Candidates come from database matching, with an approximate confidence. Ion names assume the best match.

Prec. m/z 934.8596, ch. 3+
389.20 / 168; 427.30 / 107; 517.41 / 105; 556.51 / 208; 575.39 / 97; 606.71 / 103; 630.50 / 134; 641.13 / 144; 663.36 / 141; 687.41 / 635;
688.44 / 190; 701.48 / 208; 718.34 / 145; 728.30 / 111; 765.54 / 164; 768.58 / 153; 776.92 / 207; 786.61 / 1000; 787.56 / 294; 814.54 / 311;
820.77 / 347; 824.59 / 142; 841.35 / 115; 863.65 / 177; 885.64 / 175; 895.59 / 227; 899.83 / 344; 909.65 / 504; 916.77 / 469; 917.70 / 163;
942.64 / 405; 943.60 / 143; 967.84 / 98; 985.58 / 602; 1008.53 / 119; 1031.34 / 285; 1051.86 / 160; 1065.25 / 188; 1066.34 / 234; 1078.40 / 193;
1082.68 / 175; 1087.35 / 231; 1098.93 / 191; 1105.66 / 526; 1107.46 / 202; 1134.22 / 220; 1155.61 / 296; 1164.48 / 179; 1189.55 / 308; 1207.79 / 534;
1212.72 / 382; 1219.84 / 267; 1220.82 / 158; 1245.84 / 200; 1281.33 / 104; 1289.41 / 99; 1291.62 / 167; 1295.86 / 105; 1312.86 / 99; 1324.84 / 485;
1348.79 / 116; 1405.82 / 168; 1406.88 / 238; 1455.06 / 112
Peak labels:
389.20 y3
517.41 y4
630.50 y5
663.36 y13^2
701.48 y6
765.54 y15^2
814.54 y7
824.59 b16^2
899.83 y18^2
909.65 b18^2
985.58 y9
1051.86 b21^2
1087.35 b22^2
1134.22 y22^2
1155.61 y11
1207.79 b24^2
1212.72 y12
1289.41 b25^2
1324.84 b26^2
First choice: VSNVK[+8.0142]PGQWLGVFGIGGLGNLALQYAK[+8.0142]
Confidence: near certain, 99%
Molecular formula: C118[13C]12H204N30[15N]4O34
Mass error: +0.2 ppm
Matched intensity: 34%
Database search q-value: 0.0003
Species: Staphylococcus aureus
Precursor neutral mass: 2801.557 Da

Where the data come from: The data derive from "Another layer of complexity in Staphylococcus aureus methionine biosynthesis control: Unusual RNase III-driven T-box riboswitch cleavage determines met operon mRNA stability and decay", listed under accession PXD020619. Organism of origin: Staphylococcus aureus subsp. aureus str. Newman. Sample conditions: strain: Newman; material: cells; medium: chemically defined medium without methionine; treatment: methionine addition after methionine deprivation; dose: 10 mM methionine. Cleaved with trypsin. Fragment masses are of low resolution, good to about 0.5 m/z.